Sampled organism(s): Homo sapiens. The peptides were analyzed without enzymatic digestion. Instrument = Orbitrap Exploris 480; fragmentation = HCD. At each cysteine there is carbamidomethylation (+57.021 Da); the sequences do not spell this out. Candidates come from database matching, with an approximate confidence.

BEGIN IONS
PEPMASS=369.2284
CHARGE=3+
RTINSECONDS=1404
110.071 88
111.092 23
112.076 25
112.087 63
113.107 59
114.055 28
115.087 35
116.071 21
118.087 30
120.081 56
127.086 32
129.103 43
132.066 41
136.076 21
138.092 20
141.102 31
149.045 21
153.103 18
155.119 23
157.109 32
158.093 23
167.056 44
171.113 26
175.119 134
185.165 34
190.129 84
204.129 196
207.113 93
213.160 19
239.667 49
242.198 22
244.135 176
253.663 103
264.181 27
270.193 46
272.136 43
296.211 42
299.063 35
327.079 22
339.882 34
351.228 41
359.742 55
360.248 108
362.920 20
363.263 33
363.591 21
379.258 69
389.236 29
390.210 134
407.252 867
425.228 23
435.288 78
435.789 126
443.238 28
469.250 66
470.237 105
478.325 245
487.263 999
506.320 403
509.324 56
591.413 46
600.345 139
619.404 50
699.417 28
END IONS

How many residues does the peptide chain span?
Peptide length = 9 residues.

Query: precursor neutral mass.
M = (m/z − 1.00728) × 3 = 1104.663 Da.

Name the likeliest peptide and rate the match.
RIHVLPTNR
Probability correct: 0.90

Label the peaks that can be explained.
* 175.119 = y1
* 390.210 = y3
* 487.263 = y4
* 244.135 = y4++
* 600.345 = y5
* 699.417 = y6
* 270.193 = b2
* 407.252 = b3
* 204.129 = b3++
* 506.320 = b4
* 253.663 = b4++
* 619.404 = b5
* 157.109 = y1-H2O
* 158.093 = y1-NH3
* 272.136 = y2-NH3
* 469.250 = y4-H2O
* 470.237 = y4-NH3
* 127.086 = b2-NH3++
* 242.198 = a2
* 379.258 = a3
* 478.325 = a4
* 591.413 = a5
* 185.165 = int(VL-CO)
* 213.160 = int(VL)
* 110.071 = Imm-H
* 112.087 = Imm-R-NH3

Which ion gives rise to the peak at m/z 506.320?
m/z: 506.320 | Ion: b4 | Description: the first 4 residues (RIHV), charge 1+

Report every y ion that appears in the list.
y1, y3, y4, y5 and y6.

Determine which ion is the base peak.
At m/z 487.263: y4, corresponding to the last 4 residues (PTNR), charge 1+.

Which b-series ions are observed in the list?
b2, b3, b4 and b5.